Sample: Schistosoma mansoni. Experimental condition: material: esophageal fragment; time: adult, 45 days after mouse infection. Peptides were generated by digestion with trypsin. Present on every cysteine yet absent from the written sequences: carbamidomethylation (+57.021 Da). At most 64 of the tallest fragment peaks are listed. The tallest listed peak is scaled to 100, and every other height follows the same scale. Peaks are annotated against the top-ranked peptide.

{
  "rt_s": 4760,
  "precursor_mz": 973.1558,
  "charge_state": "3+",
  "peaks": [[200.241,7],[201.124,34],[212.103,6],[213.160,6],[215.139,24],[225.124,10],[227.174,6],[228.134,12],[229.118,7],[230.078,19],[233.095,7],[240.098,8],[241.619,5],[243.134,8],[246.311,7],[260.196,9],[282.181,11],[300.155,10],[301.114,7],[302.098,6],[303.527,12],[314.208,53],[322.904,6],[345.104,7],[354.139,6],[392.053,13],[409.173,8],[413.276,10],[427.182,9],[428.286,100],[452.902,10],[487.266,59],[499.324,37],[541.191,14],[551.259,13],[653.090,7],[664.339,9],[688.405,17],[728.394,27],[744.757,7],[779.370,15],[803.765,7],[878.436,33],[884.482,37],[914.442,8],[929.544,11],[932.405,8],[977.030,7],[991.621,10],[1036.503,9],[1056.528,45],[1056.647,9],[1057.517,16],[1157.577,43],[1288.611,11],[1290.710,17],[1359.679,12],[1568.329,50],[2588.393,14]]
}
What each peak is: 201.124 (b2), 213.160 (IV internal), 215.139 (EI-CO internal), 225.124 (EI-H2O internal), 227.174 (LI internal), 228.134 (VQ internal), 230.078 (ND internal), 233.095 (MT internal), 243.134 (EI internal), 260.196 (y2), 282.181 (PAL internal), 300.155 (GEI internal), 301.114 (QDG internal), 302.098 (DGE internal), 314.208 (b3), 413.276 (b4), 428.286 (y4), 499.324 (y5), 688.405 (b6), 728.394 (y7), 884.482 (y9), 929.544 (b8), 1056.528 (y11), 1157.577 (y12), 1288.611 (y13)
Assignment: SLIVQFLQQDGEISAMTGDGVNDAPALK
Conf.: almost certain
Next best: n/a
Mods: none
Share of listed intensity explained: 56%
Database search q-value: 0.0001
From protein: Calcium-transporting ATPase (SMA1, Q27779)
Location: 687-714
Taxon: Schistosoma mansoni
Stretches of unproven order: S1-L2, Q5-F6, L7-Q8, Q9-A15, G18-D19, G20-V21, N22-D23, P25-A26, L27-K28